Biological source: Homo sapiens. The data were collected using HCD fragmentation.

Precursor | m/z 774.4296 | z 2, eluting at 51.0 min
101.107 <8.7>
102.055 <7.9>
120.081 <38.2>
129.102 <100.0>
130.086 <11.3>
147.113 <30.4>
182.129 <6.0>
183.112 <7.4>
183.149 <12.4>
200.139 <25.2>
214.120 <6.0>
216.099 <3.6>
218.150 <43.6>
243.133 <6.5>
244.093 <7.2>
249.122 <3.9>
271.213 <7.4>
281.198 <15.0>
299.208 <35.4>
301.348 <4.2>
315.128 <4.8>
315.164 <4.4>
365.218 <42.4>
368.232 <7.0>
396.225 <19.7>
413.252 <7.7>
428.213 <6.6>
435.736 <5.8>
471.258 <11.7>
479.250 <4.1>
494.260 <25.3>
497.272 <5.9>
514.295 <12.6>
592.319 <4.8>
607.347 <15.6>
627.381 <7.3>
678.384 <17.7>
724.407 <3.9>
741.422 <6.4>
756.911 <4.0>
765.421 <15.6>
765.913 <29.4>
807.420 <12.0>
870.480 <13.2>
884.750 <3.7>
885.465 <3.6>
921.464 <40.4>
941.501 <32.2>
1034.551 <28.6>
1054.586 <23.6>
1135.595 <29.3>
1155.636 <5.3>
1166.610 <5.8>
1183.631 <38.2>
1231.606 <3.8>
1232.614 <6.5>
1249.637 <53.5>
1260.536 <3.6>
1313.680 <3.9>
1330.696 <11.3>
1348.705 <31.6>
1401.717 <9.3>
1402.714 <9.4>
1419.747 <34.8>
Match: KAVNTLNEALEFAK (highly likely, 90%)
Elemental formula: C69H114N18O22
Calculated mass: 1546.8355 Da
Error: +5.9 ppm
Explained intensity: 93%
Interpreted peaks: 101.107: a1+; 102.055: imm E; 120.081: imm F; 129.102: y1-H2O+; 130.086: y1-NH3+; 147.113: y1+; 182.129: b2-H2O+; 183.112: b2-NH3+; 200.139: b2+; 214.120: int VN; 216.099: int NT; 218.150: y2+; 243.133: int LE; 244.093: int NE; 271.213: a3+; 281.198: b3-H2O+; 299.208: b3+; 315.128: int NEA; 315.164: int VNT; 365.218: y3+; 396.225: b4-NH3+; 413.252: b4+; 428.213: int LNEA; 435.736: b8++; 471.258: b9++; 494.260: y4+; 497.272: b5-NH3+; 514.295: b5+; 592.319: b11++; 607.347: y5+; 627.381: b6+; 678.384: y6+; 741.422: b7+; 765.421: p-H2O++; 765.913: p-NH3++; 807.420: y7+; 921.464: y8+; 941.501: b9+; 1034.551: y9+; 1054.586: b10+; 1135.595: y10+; 1155.636: a11+; 1166.610: b11-NH3+; 1183.631: b11+; 1232.614: y11-NH3+; 1249.637: y11+; 1313.680: b12-NH3+; 1330.696: b12+; 1348.705: y12+; 1402.714: y13-NH3+; 1419.747: y13+